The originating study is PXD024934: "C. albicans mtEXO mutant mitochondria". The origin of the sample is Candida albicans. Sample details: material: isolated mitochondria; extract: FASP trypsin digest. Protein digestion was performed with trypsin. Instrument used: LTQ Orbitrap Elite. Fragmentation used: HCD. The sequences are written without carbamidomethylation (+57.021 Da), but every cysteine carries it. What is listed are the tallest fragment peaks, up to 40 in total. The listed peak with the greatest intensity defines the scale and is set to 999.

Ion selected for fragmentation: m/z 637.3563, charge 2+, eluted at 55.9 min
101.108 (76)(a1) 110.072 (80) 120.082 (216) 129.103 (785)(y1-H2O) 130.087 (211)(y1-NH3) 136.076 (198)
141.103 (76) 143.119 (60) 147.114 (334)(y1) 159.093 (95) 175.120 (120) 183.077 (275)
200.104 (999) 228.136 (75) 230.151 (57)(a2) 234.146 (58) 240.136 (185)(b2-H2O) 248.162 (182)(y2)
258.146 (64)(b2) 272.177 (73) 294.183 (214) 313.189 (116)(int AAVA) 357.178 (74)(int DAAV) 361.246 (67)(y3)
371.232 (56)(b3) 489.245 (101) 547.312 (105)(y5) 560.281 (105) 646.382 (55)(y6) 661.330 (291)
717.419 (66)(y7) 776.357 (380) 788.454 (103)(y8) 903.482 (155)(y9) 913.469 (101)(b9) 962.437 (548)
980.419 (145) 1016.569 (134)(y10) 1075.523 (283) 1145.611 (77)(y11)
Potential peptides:
#1 KEIDAAVADITK (99%)
PTMs: none
Formula: C55H96N14O20
Monoisotopic mass: 1272.6925 Da
Precursor error: +4.3 ppm
Matched intensity: 41%
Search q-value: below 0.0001
Protein match: Reticulon-like protein (CAALFM_C404800WA, A0A1D8PM53)
Order taken from the database: A8-D9